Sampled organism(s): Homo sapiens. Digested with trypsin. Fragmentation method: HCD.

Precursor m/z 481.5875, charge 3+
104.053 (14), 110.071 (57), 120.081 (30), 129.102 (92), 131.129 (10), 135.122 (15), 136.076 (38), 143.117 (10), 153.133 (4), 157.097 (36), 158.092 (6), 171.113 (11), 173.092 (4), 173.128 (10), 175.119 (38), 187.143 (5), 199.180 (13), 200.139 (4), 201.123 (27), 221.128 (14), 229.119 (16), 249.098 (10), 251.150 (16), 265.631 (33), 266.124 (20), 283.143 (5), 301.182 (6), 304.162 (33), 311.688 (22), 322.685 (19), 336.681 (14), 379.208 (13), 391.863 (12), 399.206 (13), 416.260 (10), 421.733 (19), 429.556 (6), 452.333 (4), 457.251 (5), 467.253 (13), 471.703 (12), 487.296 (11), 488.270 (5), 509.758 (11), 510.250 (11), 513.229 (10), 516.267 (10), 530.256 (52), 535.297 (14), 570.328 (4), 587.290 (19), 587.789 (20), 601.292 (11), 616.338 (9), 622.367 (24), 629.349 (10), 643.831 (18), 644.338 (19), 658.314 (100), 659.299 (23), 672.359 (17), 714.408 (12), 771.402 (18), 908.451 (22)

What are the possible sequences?
[Carbamyl]-ILHQHLGAPEER
Certainty: 99%

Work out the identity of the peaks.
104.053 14 n/a
110.071 57 immonium H
120.081 30 n/a
129.102 92 a1
131.129 10 n/a
135.122 15 n/a
136.076 38 n/a
143.117 10 internal-LG-CO
153.133 4 n/a
157.097 36 b1
158.092 6 y1-NH3
171.113 11 internal-LG
173.092 4 n/a
173.128 10 n/a
175.119 38 y1
187.143 5 n/a
199.180 13 n/a
200.139 4 n/a
201.123 27 n/a
221.128 14 n/a
229.119 16 n/a
249.098 10 n/a
251.150 16 internal-LH
265.631 33 y4 2+
266.124 20 internal-HQ
283.143 5 n/a
301.182 6 n/a
304.162 33 y2
311.688 22 n/a
322.685 19 n/a
336.681 14 b5 2+
379.208 13 internal-LHQ
391.863 12 y10 3+
399.206 13 n/a
416.260 10 n/a
421.733 19 b7 2+
429.556 6 y11 3+
452.333 4 n/a
457.251 5 b8 2+
467.253 13 n/a
471.703 12 n/a
487.296 11 n/a
488.270 5 n/a
509.758 11 y9-H2O 2+
510.250 11 y9-NH3 2+
513.229 10 y4-NH3
516.267 10 internal-LHQH
530.256 52 y4
535.297 14 b4
570.328 4 n/a
587.290 19 y10 2+
587.789 20 y10 2+ isotope
601.292 11 y5
616.338 9 n/a
622.367 24 n/a
629.349 10 n/a
643.831 18 y11 2+
644.338 19 y11 2+ isotope
658.314 100 y6
659.299 23 n/a
672.359 17 b5
714.408 12 n/a
771.402 18 y7
908.451 22 y8